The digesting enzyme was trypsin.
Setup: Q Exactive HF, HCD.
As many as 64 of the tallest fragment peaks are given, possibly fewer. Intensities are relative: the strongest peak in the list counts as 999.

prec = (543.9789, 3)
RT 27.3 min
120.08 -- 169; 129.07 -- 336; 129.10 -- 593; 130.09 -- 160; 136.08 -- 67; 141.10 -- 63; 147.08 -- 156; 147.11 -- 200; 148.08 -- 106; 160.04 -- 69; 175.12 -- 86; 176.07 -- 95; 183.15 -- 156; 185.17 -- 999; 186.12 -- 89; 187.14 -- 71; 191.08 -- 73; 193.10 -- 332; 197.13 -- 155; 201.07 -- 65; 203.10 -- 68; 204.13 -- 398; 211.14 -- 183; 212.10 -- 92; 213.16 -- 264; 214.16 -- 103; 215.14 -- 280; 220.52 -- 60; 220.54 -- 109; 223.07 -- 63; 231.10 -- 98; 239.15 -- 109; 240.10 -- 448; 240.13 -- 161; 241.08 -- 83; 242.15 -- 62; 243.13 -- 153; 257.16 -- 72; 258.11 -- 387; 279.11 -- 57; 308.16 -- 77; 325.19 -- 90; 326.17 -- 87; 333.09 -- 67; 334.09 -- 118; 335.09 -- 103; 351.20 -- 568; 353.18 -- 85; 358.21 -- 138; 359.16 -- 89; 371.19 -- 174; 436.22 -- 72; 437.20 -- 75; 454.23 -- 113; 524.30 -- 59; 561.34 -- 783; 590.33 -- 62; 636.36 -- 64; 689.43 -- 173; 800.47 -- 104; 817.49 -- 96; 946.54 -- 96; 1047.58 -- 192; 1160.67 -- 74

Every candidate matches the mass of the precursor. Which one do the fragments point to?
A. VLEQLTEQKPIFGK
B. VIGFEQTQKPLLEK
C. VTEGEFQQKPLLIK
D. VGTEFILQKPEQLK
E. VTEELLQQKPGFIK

A, that is, VLEQLTEQKPIFGK. Matches among the b and y ions: 11 for A, 2 for B, 2 for C, 1 for D and 5 for E.

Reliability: 99%
Annotation: 147.11 y1, 204.13 y2, 351.20 y3, 561.34 y5, 689.43 y6, 817.49 y7, 946.54 y8, 1047.58 y9, 524.30 y9^2+, 1160.67 y10, 213.16 b2, 129.10 y1-H2O, 130.09 y1-NH3, 186.12 y2-H2O, 800.47 y7-NH3, 636.36 y11-NH3^2+, 185.17 a2, 183.15 int. PI-CO, 187.14 int. LT-CO, 197.13 int. LT-H2O, 203.10 int. TE-CO, 211.14 int. PI, 214.16 int. QL-CO, 215.14 int. LT, 231.10 int. TE, 240.10 int. EQ-H2O, 242.15 int. QL, 243.13 int. LE, 257.16 int. QK, 258.11 int. EQ, 353.18 int. LEQ-H2O, 358.21 int. PIF, 359.16 int. TEQ, 371.19 int. LEQ, 120.08 immonium F